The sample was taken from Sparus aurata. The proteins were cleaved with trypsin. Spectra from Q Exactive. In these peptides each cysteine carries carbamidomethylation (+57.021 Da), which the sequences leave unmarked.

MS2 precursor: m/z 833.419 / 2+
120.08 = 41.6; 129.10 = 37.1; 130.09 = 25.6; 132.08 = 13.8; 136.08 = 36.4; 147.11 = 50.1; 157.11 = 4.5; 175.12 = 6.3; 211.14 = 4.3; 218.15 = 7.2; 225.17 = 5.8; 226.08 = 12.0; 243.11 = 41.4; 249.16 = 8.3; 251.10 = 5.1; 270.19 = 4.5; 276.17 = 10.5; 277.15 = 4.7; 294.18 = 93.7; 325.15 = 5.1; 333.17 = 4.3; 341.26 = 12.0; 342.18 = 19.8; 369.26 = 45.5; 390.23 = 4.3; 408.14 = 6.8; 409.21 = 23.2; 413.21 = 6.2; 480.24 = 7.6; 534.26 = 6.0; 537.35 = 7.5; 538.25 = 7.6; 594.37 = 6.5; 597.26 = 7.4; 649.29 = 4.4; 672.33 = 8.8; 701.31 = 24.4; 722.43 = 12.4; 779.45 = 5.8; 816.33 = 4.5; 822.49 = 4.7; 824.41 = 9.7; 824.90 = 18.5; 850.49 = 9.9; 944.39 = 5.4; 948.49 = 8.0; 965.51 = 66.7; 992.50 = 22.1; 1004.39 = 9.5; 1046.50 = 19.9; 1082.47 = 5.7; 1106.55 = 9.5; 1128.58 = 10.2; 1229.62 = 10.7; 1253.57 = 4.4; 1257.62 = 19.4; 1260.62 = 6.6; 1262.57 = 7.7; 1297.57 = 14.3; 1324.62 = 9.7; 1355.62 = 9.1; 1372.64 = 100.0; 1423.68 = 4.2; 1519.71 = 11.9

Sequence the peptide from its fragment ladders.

Charge 2+ and m/z 833.419 put the neutral mass of the precursor at 1664.823 Da.

The y ions, taken from the C-terminus, build up from water plus a proton (19.018):
y1 147.11: +128.09 = K
y2 294.18: +147.07 = F
y3 409.21: +115.03 = D
y4 538.25: +129.04 = E
y5 701.31: +163.06 = Y
y? 944.39: +243.08 = maybe D + Q, or E + N; order not shown
y? 1297.57: +353.18 = a gap, not read here
How far from the last y ion to MH+? 368.26 = a gap, not read here

With a proton (1.007) as the starting point, the b ladder from the N-terminus reads:
b2 270.19: +269.18 = maybe L/I + R; order not shown
b3 369.26: +99.07 = V
b5 537.35: +168.09 = maybe A + P; order not shown
b6 594.37: +57.02 = G
b7 722.43: +128.06 = Q
b8 779.45: +57.02 = G
b9 850.49: +71.04 = A
b10 965.51: +115.02 = D
b11 1128.58: +163.07 = Y
b12 1257.62: +129.04 = E
b13 1372.64: +115.02 = D
b14 1519.71: +147.07 = F
Step from the final b ion to the whole peptide (MH+ - H2O): 128.11 = K

These steps get as far as <gap 269.18>V<gap 168.09>GQGADYEDFK, leaving the gaps open.

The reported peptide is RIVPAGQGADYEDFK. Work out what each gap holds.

- RI: calculated 269.185, observed 269.18
- PA: calculated 168.090, observed 168.09
Peptide mass: 1664.816 Da (calculated).

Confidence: 0.99
Fragment matches: 120.08 immonium F; 129.10 y1-H2O; 130.09 y1-NH3; 136.08 immonium Y; 147.11 y1; 243.11 GQG internal; 270.19 b2; 276.17 y2-H2O; 277.15 y2-NH3; 294.18 y2; 341.26 a3; 369.26 b3; 390.23 b8++; 408.14 DYE internal; 409.21 y3; 537.35 b5; 538.25 y4; 594.37 b6; 649.29 y12++; 701.31 y5; 722.43 b7; 779.45 b8; 822.49 a9; 824.41 parent-H2O++; 824.90 parent-NH3++; 850.49 b9; 944.39 y8; 948.49 b10-NH3; 965.51 b10; 1128.58 b11; 1229.62 a12; 1257.62 b12; 1297.57 y12; 1355.62 b13-NH3; 1372.64 b13; 1519.71 b14